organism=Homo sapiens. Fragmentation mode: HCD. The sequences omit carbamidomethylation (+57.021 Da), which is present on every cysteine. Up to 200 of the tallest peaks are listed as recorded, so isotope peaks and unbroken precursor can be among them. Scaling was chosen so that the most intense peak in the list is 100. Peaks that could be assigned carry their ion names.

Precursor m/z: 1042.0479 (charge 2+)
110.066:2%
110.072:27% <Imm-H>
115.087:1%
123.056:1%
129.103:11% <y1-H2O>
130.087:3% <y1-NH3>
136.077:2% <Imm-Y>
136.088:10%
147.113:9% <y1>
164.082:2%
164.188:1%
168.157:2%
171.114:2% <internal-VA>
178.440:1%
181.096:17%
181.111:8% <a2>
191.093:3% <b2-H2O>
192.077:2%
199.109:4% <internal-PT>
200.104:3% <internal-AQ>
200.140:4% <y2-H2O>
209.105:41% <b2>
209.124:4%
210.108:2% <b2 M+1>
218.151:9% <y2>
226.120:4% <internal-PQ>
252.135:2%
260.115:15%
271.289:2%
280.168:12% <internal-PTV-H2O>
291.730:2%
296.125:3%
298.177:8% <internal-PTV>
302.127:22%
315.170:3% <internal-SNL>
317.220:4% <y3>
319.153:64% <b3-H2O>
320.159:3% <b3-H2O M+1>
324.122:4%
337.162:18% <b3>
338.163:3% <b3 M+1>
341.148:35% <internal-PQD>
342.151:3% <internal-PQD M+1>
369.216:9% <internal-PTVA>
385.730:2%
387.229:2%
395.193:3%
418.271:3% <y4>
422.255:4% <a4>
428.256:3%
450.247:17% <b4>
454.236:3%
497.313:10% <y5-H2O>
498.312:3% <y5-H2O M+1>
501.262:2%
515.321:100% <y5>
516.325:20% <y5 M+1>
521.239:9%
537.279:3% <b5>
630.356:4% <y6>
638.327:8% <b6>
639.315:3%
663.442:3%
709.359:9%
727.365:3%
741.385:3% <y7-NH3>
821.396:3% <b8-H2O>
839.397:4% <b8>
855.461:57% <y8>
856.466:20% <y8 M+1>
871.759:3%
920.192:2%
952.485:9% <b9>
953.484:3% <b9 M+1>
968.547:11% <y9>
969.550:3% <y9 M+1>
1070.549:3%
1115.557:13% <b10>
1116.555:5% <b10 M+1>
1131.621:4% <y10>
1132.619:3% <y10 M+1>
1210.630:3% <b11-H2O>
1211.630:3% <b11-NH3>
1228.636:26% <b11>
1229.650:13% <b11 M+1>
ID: HAQISTSNLYLPQDPTVAK
Confidence in the match: high
Formula: C92H147N25O30; Precursor mass error: +3.2 ppm; Share of listed intensity explained: 82%; Bond coverage: 15 of 18; From protein: Serine/threonine-protein kinase PAK 6 (PAK6, Q9NQU5); Location: 356-374